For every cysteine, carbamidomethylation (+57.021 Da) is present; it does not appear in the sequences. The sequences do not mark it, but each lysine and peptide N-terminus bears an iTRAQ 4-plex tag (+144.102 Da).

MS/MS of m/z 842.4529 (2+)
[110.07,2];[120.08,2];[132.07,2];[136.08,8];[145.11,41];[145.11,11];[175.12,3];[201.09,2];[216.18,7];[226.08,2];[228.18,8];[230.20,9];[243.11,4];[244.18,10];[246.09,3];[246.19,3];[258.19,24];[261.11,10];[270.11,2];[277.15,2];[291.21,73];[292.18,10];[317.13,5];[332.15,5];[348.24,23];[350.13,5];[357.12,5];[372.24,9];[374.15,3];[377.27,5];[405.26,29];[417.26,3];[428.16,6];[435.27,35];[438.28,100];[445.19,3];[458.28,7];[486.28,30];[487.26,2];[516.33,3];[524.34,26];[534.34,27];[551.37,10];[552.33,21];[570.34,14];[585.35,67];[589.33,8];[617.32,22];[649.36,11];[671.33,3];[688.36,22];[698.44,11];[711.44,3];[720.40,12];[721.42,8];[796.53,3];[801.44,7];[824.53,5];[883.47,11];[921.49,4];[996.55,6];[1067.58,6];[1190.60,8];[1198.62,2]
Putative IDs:
1) VQNMALYADVSGK [confident, 99%]
Formula: C68[13C]6H122N18[15N]2O22S; Error: +0.4 ppm; Share of listed intensity explained: 49%; Bonds covered: 12 of 12; Protein match: Translocon-associated protein subunit delta (Ssr4, Q62186); Observed mass: 1682.891 Da
Peak identities:
- y1, 291.21
- intact tag, 145.11
- y3, 435.27
- b3, 486.28
- y4, 534.34
- y2, 348.24
- b4, 617.32
- b5, 688.36
- y6, 720.40
- y5, 649.36
- y7, 883.47
- b1, 244.18
- b2, 372.24
- a4, 589.33
- imm. Y, 136.08
- b6, 801.44
- a1, 216.18
- a3, 458.28
- y8, 996.55
- y9, 1067.58
- YAD internal, 350.13
- NMA internal, 317.13
- QN internal, 243.11
- y3-H2O, 417.26
- b5-NH3, 671.33
- y4-H2O, 516.33
- NM internal, 246.09
- QNM internal, 374.15
- QNMA internal, 445.19
- y10, 1198.62
- LY internal, 277.15

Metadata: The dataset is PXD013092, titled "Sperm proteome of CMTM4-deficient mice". Taxon: Mus musculus. Conditions of this sample: material: sperm; itraq mix: Cmtm4 knockout and wild type. Proteins were subjected to digestion with trypsin. Mass spectrometer used: Q Exactive.